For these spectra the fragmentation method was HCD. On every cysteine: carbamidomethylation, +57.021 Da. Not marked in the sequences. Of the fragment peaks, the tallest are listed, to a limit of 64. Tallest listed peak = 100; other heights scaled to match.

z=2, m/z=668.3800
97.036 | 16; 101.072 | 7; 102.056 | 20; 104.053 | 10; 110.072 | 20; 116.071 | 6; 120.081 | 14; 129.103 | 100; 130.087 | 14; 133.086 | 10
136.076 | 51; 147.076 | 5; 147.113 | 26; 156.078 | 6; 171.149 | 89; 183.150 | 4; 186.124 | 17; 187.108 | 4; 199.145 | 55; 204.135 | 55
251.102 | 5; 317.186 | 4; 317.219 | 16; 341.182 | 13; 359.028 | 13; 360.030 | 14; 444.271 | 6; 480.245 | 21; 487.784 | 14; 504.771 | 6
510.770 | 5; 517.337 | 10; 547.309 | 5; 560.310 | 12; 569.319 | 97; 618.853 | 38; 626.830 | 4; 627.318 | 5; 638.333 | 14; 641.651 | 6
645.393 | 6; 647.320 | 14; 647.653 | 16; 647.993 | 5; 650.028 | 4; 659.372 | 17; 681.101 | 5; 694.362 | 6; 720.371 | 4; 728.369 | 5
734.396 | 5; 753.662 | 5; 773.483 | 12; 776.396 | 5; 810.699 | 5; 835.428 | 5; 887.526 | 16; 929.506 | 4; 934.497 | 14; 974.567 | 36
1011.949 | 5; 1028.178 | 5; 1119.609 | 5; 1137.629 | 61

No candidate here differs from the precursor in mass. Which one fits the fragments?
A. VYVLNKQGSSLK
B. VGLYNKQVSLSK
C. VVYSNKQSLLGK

VVYSNKQSLLGK (C). b and y ion matches: 4 for A, 2 for B and 14 for C.

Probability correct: 0.90
Interpreted peaks: 147.113 is y1 | 204.135 is y2 | 317.219 is y3 | 517.337 is y5 | 645.393 is y6 | 773.483 is y7 | 887.526 is y8 | 444.271 is y8++ | 974.567 is y9 | 487.784 is y9++ | 1137.629 is y10 | 569.319 is y10++ | 618.853 is y11++ | 199.145 is b2 | 129.103 is y1-H2O | 130.087 is y1-NH3 | 186.124 is y2-H2O | 187.108 is y2-NH3 | 1119.609 is y10-H2O | 560.310 is y10-H2O++ | 171.149 is a2 | 251.102 is YS internal | 101.072 is imm Q | 136.076 is imm Y